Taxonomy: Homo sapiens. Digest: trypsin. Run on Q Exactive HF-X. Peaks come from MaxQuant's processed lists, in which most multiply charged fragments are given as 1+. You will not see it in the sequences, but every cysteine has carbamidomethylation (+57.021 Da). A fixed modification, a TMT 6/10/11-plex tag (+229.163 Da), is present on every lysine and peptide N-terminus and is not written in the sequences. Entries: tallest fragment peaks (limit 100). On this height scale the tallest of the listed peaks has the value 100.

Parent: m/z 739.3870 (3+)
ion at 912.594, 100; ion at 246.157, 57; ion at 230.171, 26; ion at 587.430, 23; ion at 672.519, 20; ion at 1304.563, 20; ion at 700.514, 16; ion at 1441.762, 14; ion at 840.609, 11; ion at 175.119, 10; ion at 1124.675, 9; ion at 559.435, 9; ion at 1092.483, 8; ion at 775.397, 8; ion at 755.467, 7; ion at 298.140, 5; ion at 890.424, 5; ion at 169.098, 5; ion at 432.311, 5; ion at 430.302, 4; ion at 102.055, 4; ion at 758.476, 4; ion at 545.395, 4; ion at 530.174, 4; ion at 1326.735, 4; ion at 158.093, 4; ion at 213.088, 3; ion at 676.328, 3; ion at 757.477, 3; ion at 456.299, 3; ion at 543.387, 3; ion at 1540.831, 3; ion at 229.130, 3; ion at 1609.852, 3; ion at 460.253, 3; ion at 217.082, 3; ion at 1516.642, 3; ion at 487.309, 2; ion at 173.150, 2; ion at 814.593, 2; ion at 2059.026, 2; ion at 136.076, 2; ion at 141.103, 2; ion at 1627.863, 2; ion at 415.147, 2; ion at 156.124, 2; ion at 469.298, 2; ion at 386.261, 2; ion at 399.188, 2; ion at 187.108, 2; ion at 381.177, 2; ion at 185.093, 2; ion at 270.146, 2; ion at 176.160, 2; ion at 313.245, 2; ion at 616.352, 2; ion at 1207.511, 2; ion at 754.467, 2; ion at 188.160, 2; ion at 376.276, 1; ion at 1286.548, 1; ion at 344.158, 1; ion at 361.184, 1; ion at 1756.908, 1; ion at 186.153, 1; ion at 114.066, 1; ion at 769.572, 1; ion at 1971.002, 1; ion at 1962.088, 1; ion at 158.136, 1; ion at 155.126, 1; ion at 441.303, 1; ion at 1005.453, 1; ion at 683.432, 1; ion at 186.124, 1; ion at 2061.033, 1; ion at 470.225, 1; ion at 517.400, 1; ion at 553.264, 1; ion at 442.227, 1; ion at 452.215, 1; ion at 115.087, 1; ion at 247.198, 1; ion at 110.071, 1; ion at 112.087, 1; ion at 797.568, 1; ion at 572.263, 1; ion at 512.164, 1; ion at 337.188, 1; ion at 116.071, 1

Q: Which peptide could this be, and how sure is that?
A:
1. KIPDPDSDDVSEVDAR	confident

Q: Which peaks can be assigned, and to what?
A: immonium E at 102.055; immonium R-NH3 at 112.087; y(1)-NH3 at 158.093; int(VS-H2O) at 169.098; y(1) at 175.119; int(PD-CO) at 185.093; int(VS) at 187.108; int(PD) at 213.088; int(SE) at 217.082; y(2)-NH3 at 229.130; cleaved tag at 230.171; y(2) at 246.157; y(3)-NH3 at 344.158; y(3) at 361.184; int(DPDS) at 415.147; y(4) at 460.253; int(PDSDD) at 530.174; a(1) at 559.435; y(5)-NH3 at 572.263; b(1) at 587.430; a(2) at 672.519; y(6) at 676.328; b(2) at 700.514; a(3) at 769.572; y(7) at 775.397; b(3) at 797.568; y(8) at 890.424; b(4) at 912.594; y(9) at 1005.453; y(10) at 1092.483; b(6) at 1124.675; y(11) at 1207.511; y(12)-H2O at 1286.548; y(12) at 1304.563; b(8) at 1326.735; b(9) at 1441.762; y(14) at 1516.642; b(10) at 1540.831; b(11)-H2O at 1609.852; b(11) at 1627.863; b(12) at 1756.908; b(14) at 1971.002

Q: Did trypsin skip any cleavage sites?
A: No cut occurred after K1, so the count is 1.

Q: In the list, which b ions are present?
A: b1, b2, b3, b4, b6, b8, b9, b10, b11, b12 and b14.